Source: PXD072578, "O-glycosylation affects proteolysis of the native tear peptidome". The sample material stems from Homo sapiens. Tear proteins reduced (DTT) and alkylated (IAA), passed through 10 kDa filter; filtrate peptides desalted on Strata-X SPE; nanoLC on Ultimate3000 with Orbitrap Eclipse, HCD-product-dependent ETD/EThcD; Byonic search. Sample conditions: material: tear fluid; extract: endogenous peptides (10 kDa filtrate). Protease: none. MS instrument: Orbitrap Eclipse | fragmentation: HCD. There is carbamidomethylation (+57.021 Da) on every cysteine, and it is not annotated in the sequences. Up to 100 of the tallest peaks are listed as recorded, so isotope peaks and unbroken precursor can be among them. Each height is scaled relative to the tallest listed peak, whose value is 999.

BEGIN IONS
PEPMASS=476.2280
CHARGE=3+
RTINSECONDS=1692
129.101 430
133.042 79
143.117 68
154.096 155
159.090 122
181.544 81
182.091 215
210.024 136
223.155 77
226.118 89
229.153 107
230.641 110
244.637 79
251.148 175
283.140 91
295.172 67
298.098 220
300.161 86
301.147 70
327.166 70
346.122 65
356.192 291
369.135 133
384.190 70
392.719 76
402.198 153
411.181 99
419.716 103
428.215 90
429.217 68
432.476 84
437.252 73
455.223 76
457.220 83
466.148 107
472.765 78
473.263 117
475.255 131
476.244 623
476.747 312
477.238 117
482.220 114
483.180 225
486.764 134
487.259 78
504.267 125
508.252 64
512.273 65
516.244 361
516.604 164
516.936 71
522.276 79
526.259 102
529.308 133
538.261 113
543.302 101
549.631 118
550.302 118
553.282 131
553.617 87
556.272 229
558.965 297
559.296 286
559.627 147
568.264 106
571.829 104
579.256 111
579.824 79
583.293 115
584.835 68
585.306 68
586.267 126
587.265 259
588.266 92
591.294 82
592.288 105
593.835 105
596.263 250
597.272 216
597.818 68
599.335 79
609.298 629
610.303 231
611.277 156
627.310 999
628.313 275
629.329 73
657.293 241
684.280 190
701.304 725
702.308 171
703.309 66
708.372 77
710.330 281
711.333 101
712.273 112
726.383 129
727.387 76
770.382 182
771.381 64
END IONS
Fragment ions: 133.042 is immonium C(cam), 226.118 is internal-PGA, 283.140 is b3-H2O, 301.147 is b3, 327.166 is internal-TPGA, 356.192 is y3, 369.135 is internal-ACH, 384.190 is b4-H2O, 402.198 is b4, 411.181 is internal-CHL, 482.220 is b5-NH3, 483.180 is internal-NACH, 538.261 is b6-H2O, 556.272 is b6, 587.265 is y5, 588.266 is y5 iso1, 596.263 is b12-NH3²⁺, 609.298 is b7-H2O, 610.303 is b7-H2O iso1, 627.310 is b7, 628.313 is b7 iso1, 684.280 is y6-NH3, 701.304 is y6, 702.308 is y6 iso1, 703.309 is y6 iso2, 708.372 is b8-H2O, 726.383 is b8, 727.387 is b8 iso1
What it could be: {"DGKTPGAVNACHLS": "99%"}
Elemental formula: C58H95N19O21S; Intensity explained: 38%; Backbone bonds with an ion: 7 of 13; Source protein: Lysozyme C (LYZ, P61626); Order not shown by the fragments: D1-K3, P5-G6, A10-C11, H12-S14